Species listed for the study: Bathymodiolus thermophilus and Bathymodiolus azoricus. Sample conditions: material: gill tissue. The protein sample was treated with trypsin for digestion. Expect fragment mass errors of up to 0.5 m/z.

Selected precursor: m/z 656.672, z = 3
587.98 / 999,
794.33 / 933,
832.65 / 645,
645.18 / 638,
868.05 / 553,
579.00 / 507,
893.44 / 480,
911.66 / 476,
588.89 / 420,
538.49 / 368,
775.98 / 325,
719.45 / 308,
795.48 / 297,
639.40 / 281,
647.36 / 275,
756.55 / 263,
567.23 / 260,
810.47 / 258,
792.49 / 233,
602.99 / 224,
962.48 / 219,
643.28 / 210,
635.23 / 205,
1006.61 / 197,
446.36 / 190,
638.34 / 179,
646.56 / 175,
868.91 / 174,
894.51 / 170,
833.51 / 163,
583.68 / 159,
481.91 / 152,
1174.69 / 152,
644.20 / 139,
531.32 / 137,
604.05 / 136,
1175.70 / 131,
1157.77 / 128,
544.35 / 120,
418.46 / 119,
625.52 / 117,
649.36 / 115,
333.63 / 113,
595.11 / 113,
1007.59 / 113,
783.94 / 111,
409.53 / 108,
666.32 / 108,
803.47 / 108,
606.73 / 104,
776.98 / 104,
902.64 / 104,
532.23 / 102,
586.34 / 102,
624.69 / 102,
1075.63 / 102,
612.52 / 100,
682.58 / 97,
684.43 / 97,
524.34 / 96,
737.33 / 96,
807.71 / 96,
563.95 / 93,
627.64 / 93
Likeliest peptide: HWNEVQPALTNM(+15.99)ILASK
Est. probability: 0.99
Chemical formula: C87H138N24O26S
Bond coverage: 12 of 16
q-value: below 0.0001
Precursor neutral mass: 1966.994 Da
Residues the ladder does not order: H1-E4, N11-M12
Matched peaks:
333.63 b5++
446.36 b7++
481.91 b8++
531.32 y5
538.49 b9++
567.23 b4
587.98 y11++
638.34 a5
666.32 b5
719.45 b12++
775.98 b13++
792.49 y7
794.33 b6
795.48 b6 M+1
832.65 b14++
868.05 b15++
893.44 y8
894.51 y8 M+1
902.64 b16-H2O++
911.66 b16++
962.48 b8
1006.61 y9
1007.59 y9 M+1
1075.63 b9
1174.69 y11
1175.70 y11 M+1